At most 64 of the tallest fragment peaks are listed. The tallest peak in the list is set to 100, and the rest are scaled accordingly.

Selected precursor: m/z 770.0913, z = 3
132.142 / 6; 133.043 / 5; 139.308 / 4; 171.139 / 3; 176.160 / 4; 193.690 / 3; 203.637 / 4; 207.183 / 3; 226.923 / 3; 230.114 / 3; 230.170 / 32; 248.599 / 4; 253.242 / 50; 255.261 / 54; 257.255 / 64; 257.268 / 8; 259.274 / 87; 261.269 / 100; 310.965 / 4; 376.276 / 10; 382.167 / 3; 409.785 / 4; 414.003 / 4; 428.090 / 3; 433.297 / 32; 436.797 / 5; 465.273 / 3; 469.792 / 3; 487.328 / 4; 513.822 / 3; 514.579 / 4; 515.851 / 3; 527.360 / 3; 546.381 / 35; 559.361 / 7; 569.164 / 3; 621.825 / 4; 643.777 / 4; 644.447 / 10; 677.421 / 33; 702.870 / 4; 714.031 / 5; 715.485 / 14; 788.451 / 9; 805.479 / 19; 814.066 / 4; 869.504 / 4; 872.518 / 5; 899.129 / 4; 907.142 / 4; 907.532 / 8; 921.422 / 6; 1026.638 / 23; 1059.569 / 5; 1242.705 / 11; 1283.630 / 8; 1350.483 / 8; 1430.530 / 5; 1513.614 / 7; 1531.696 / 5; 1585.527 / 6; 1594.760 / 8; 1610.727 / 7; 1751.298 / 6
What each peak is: 133.043 = immonium C(cam); 230.170 = cleaved tag; 376.276 = y1; 433.297 = y2; 513.822 = b6^2; 546.381 = y3; 644.447 = b2; 677.421 = y4; 715.485 = b3; 788.451 = y5-17; 805.479 = y5; 1026.638 = b6; 1242.705 = b8
Hits:
#1 (tmt)-GK(tmt)APVDSEC(cam)TQMLGK(tmt) (99%)
Chemical formula: C90[13C]12H173N22[15N]3O30S2
Monoisotopic mass: 2307.2535 Da
Share of listed intensity explained: 29%
Bond coverage: 9 of 14
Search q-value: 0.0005
Protein match: Poly [ADP-ribose] polymerase (MGAL_10B064142, A0A8B6HEG2)

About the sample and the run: Material from Mytilus galloprovincialis was analysed. Sample details: run type: fraction series; material: gills; mixed conditions: control, solvent control (acetone) and TDCPP 10 µg/L at 7 and 28 days; extract: high pH reversed-phase peptide fraction; fraction: fraction 5. Digestion of the proteins employed trypsin. Note that the instrument was LTQ Orbitrap Elite.